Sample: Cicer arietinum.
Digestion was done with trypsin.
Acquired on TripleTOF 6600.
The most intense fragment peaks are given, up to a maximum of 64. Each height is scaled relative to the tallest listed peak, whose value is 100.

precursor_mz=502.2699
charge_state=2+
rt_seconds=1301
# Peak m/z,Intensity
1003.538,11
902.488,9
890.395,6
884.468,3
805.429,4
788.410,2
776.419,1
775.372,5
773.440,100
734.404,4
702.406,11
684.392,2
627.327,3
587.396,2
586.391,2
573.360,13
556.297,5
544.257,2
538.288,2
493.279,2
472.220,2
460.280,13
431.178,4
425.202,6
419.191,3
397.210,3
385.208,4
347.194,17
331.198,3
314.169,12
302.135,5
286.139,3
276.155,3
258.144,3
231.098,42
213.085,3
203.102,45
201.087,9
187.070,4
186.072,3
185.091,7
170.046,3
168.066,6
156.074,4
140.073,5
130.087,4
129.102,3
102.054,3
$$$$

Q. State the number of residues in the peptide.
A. 9 residues.

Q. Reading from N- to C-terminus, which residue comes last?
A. Lysine, i.e. K.

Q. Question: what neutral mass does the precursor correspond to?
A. A neutral mass of 1002.525 Da follows from (m/z − 1.00728) × 2.

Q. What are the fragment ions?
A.
276.155 y2+ +EK
347.194 y3+ +A
460.280 y4+ +L
573.360 y5+ +L
702.406 y6+ +E
773.440 y7+ +A
902.488 y8+ +E
231.098 b2+ +TE
302.135 b3+ +A
431.178 b4+ +E
544.257 b5+ +L
129.102 y1-H2O+
130.087 y1-NH3+
258.144 y2-H2O+
684.392 y6-H2O+
884.468 y8-H2O+
213.085 b2-H2O+
203.102 a2+
1003.538 parent+
201.087 internal-EA
314.169 internal-AEL
102.054 immonium E

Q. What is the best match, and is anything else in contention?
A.
#1 TEAELLAEK (99%)

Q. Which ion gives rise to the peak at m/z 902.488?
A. The ion at m/z 902.488 is y8+, corresponding to the last 8 residues (EAELLAEK), charge 1+.